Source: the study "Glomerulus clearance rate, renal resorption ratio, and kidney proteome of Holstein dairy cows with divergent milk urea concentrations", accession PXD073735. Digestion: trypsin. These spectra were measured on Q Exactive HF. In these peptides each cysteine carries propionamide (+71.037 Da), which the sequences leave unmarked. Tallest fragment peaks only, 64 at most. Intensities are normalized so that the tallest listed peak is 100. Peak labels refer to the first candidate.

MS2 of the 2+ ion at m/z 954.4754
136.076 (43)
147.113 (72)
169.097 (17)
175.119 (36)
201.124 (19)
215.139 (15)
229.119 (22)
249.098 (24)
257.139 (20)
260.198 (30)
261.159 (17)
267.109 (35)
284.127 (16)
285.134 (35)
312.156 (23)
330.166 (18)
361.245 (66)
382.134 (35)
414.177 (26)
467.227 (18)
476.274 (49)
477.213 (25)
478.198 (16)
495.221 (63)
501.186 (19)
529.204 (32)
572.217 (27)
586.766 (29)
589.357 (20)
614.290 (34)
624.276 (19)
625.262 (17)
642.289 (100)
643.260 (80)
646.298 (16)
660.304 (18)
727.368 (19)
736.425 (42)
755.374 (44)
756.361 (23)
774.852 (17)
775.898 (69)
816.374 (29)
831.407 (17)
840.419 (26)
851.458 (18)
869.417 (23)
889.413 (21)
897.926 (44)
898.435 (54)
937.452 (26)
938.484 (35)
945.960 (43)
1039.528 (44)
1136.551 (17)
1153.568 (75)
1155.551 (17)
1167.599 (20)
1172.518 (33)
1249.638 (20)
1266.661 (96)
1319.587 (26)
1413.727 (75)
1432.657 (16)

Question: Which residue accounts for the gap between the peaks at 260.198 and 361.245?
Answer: Here the gap is 101.047, a match for threonine (T) with its residue mass of 101.048.

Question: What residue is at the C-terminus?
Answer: K, lysine.

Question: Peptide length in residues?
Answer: A total of 16 residues.

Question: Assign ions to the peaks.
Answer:
- b5, 642.289
- y11, 1266.661
- y10, 1153.568
- y12, 1413.727
- y1, 147.113
- y13^2+, 775.898
- y3, 361.245
- b4, 495.221
- y15^2+ 13C, 898.435
- y4, 476.274
- y9, 1039.528
- b6, 755.374
- y15^2+, 897.926
- p-NH3^2+, 945.960
- y6, 736.425
- y8, 938.484
- HF internal, 285.134
- EH internal, 267.109
- N(+0.98)EH internal, 382.134
- a5, 614.290
- b10, 1172.518
- N(+0.98)EHF internal, 529.204
- y2, 260.198
- b14-NH3^2+, 816.374
- b10^2+, 586.766
- b11, 1319.587
- y14^2+, 840.419
- EHF internal, 414.177
- b4-H2O, 477.213
- EH-H2O internal, 249.098
- b7, 869.417
- b2, 229.119
- y15-NH3^2+, 889.413
- HF-CO internal, 257.139
- y5, 589.357
- y11-NH3, 1249.638
- a2, 201.124
- b5-H2O, 624.276
- a3, 330.166
- b11^2+, 660.304
- a4, 467.227
- y7, 851.458
- y14-H2O^2+, 831.407
- FL internal, 261.159
- y10-NH3, 1136.551
- b5-NH3, 625.262
- b4-NH3, 478.198
- TI internal, 215.139

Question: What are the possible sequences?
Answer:
  LN(+0.98)EHFLNTSDFLDTIK (firm, 99%)